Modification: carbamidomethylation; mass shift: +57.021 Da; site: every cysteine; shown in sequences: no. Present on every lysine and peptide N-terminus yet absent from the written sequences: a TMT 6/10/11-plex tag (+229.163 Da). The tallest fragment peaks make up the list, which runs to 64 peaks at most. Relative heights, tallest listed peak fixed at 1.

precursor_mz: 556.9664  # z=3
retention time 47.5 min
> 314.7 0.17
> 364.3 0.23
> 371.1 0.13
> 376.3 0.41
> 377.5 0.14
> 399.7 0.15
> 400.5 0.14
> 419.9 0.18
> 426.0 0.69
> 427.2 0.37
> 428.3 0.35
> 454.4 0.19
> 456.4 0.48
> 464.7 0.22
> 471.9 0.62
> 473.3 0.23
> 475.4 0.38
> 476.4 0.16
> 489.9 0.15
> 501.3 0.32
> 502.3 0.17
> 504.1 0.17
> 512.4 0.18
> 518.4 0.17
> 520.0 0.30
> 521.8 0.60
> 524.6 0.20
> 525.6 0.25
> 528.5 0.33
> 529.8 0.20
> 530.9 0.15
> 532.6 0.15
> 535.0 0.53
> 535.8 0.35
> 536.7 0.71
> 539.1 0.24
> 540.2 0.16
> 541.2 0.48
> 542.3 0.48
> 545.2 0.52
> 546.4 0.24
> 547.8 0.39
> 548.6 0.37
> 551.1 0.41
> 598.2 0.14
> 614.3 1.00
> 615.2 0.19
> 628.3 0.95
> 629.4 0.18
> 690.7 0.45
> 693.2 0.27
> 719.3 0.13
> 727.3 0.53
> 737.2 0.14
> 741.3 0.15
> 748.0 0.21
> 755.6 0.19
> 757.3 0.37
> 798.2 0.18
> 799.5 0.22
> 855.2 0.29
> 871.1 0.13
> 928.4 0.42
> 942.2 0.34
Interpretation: DGVLLSGGISDHNR (99%)
PTMs: only the fixed ones; Error: -1.2 ppm; Explained intensity: 45%; Cleavages seen: 11 of 13; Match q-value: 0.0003; Protein match: Protein sidekick-2 (SDK2, Q58EX2); Location: 254-267; Protein's organism: Homo sapiens; Observed mass: 1667.877 Da
Marked peaks: y5^2 or y9^3 314.7, y7^2 399.7, y3 426.0, b8^2 464.7, y9^2 471.9, b3 501.3, b9-18^2 512.4, b9^2 521.8, y10^2 528.5, y4 541.2, p-18^3 551.1, b4 614.3, b4+i 615.2, y5 628.3, y5+i 629.4, b12^2 690.7, b5 727.3, y6 741.3, b13^2 748.0, y7 798.2, y8 855.2, b8 928.4, y9 942.2

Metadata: Organism of origin: Homo sapiens. The sample: run type: fraction series; material: hiPSC-derived pancreatic endocrine cells and adult pancreatic islets (mixed in TMT pool); extract: basic pH reversed-phase peptide fraction. Enzymatic digestion was performed using trypsin. Instrument: Orbitrap Fusion; fragmentation: CID. Fragments were measured at unit resolution, so match them within 0.5 m/z.